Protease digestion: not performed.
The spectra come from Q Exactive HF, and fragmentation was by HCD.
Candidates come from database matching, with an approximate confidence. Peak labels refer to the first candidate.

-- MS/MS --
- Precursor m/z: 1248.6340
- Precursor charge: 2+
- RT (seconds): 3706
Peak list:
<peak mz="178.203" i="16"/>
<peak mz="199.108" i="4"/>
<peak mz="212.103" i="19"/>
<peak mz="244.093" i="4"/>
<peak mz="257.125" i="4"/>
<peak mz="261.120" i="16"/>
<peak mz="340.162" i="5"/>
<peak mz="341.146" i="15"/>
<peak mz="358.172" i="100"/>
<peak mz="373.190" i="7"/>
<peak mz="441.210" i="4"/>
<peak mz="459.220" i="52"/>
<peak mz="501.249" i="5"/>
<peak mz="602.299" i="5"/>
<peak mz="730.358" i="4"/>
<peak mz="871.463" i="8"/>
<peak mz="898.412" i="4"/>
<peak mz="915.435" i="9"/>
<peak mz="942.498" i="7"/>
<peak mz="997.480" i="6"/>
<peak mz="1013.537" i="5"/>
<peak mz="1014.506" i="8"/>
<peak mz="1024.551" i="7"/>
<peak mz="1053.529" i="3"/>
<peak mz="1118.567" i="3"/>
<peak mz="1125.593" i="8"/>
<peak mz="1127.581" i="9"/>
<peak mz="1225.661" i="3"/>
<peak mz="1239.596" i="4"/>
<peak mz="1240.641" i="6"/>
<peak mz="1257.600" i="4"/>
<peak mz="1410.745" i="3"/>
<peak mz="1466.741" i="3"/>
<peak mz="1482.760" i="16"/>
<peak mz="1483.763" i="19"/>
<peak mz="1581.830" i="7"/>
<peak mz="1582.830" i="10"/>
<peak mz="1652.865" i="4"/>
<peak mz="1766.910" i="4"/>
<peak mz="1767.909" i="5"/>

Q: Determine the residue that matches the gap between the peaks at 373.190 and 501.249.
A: With a residue mass of 128.059, glutamine (Q) matches the gap of 128.059.

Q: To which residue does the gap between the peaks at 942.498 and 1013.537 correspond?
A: Spacing 71.039 -> alanine (A), residue mass 71.037.

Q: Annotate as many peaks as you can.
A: {"internal TP": 199.11, "internal PN": 212.10, "y2-NH3": 244.09, "internal QQ": 257.13, "y2": 261.12, "y3-H2O": 340.16, "y3-NH3": 341.15, "y3": 358.17, "b3": 373.19, "y4-H2O": 441.21, "y4": 459.22, "b4": 501.25, "b5": 602.30, "b6": 730.36, "y8": 871.46, "b8-NH3": 898.41, "b8": 915.44, "y9": 942.50, "b9-NH3": 997.48, "y10": 1013.54, "b9": 1014.51, "b22++": 1118.57, "y11": 1127.58, "y15": 1482.76, "y15 isotope": 1483.76, "y16": 1581.83, "y16 isotope": 1582.83, "y17": 1652.87, "y18": 1766.91, "y18 isotope": 1767.91}

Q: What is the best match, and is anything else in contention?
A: MLQQTQNAVGNALNAAKNAVTPNQ (almost certain, 99%)

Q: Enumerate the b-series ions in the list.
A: b3, b4, b5, b6, b8, b9 and b22.

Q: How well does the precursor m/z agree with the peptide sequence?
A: The computed m/z is 1248.6348; the error is therefore -0.6 ppm.

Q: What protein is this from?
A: Uncharacterized protein (LOC112290713, A9S6V7), residues 116 to 139.

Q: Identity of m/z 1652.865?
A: That peak, m/z 1652.865, is y17: the last 17 residues (AVGNALNAAKNAVTPNQ), charge 1+.